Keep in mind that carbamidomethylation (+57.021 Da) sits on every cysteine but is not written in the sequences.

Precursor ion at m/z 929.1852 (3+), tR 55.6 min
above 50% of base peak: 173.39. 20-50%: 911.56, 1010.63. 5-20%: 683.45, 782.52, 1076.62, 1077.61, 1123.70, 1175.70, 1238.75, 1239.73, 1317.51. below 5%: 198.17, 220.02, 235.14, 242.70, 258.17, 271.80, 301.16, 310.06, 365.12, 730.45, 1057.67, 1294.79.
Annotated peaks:
- 683.45: y6+
- 782.52: y7+ +V
- 911.56: y8+ +E
- 1010.63: y9+ +V
- 1123.70: y10+ +L
- 1238.75: y11+ +D
- 730.45: b6+
- 1076.62: b9+ +QAF
- 1175.70: b10+ +V
- 1077.61: b9+ isotope
Possible sequences:
1. VLLQLYQAFVEGDADLVEVNPLIVK - 90%
Species: Ferrimicrobium acidiphilum
Measured neutral mass: 2784.534 Da

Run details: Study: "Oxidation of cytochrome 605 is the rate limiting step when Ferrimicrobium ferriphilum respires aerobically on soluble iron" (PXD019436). Sample from Ferrimicrobium acidiphilum DSM 19497. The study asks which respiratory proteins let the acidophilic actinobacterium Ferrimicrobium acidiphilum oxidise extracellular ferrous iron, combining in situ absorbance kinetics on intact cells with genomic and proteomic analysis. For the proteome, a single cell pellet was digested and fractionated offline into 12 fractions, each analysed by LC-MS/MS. Recorded for this sample: run type: fraction series; strain: DSM 19497; material: cells; fraction: basic reverse phase fraction 07. Protein cleavage by trypsin. Recorded with HCD fragmentation (instrument: Orbitrap Fusion).